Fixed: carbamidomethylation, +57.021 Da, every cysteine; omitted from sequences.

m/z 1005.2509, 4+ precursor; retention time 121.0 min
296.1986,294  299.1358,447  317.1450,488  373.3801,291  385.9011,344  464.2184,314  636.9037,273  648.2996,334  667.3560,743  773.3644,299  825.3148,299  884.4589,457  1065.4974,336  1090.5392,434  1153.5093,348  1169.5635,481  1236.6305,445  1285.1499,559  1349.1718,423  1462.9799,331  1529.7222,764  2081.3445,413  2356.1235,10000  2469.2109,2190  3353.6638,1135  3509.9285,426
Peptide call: STQFTTPVVTEMQVIPVAGHDSMLMNLSGAHAPFFTR (confidence 60%) / other (confidence 40%)
Identified fragments:
ion	m/z
y5	667.3560
y10	1090.5392
y22	2356.1235
y23	2469.2109
b3	317.1450
b4	464.2184
y22-H2O++	1169.5635
b3-H2O	299.1358
b6-H2O	648.2996
internal PVV	296.1986

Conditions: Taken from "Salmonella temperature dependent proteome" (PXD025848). The biological source of the sample is Salmonella enterica subsp. enterica serovar Typhimurium str. 14028S. Sample details: strain: 14028s (NCTC 12023); genotype: wild type; material: whole cell lysate; treatment: growth temperature 20 °C; medium: LB medium. Proteins were cut into peptides with trypsin. Instrument of acquisition: Q Exactive.